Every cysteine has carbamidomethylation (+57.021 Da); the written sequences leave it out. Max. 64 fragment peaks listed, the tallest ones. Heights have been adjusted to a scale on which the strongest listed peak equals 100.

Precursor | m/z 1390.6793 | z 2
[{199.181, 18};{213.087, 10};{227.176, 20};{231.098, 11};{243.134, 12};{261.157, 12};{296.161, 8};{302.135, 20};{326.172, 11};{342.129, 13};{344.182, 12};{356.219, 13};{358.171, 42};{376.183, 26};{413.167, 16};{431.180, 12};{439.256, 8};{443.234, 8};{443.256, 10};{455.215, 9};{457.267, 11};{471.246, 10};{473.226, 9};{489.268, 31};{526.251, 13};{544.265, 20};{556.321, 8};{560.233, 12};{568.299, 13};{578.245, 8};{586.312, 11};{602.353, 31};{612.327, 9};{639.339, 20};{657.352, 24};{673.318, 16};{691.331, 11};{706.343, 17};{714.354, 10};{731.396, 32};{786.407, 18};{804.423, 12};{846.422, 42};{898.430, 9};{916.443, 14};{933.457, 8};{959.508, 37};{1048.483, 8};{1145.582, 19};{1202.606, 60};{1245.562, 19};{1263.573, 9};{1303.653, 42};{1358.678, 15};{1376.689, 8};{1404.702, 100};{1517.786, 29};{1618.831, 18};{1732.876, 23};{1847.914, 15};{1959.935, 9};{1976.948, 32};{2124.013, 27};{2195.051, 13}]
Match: LLETEAFEDNTITTGWLDELIS[Formyl]NK
Certainty: 0.90
Molecular formula: C123H190N28O45; Calculated mass: 2779.3440 Da; Share of listed intensity explained: 80%; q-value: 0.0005; Observed mass: 2779.344 Da; Order not shown by the fragments: N23-K24
Fragment assignments:
* 199.181 = a2
* 213.087 = int(ET-18)
* 227.176 = b2
* 231.098 = int(ET)
* 243.134 = int(LE)
* 261.157 = y2
* 302.135 = int(TEA)
* 326.172 = int(LET-18)
* 344.182 = int(LET)
* 356.219 = b3
* 358.171 = y3-18
* 376.183 = y3
* 431.180 = int(ETEA)
* 439.256 = b4-18
* 457.267 = b4
* 471.246 = int(LDEL)
* 473.226 = int(LETE)
* 489.268 = y4
* 568.299 = b5-18
* 586.312 = b5
* 602.353 = y5
* 639.339 = b6-18
* 657.352 = b6
* 731.396 = y6
* 786.407 = b7-18
* 804.423 = b7
* 846.422 = y7
* 933.457 = b8
* 959.508 = y8
* 1048.483 = b9
* 1145.582 = y9
* 1202.606 = y10
* 1245.562 = b11-18
* 1263.573 = b11
* 1303.653 = y11
* 1404.702 = y12
* 1517.786 = y13
* 1618.831 = y14
* 1732.876 = y15
* 1847.914 = y16
* 1959.935 = y17-17
* 1976.948 = y17
* 2124.013 = y18
* 2195.051 = y19

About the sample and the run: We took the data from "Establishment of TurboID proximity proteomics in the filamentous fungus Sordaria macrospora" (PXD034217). In terms of species, the sample is from Sordaria macrospora. Experimental condition: material: mycelium; medium: Sordaria Westergaard's medium with 50 nM biotin and 40 mg/L arginine; time: 4 days growth; treatment: biotin boost 10 µM, 30 min; extract: biotin affinity purification (Strep-Tactin). Proteolytic enzyme: trypsin. Data were collected on Q Exactive HF. Fragment peaks have been charge-reduced to 1+ wherever their charge could be determined.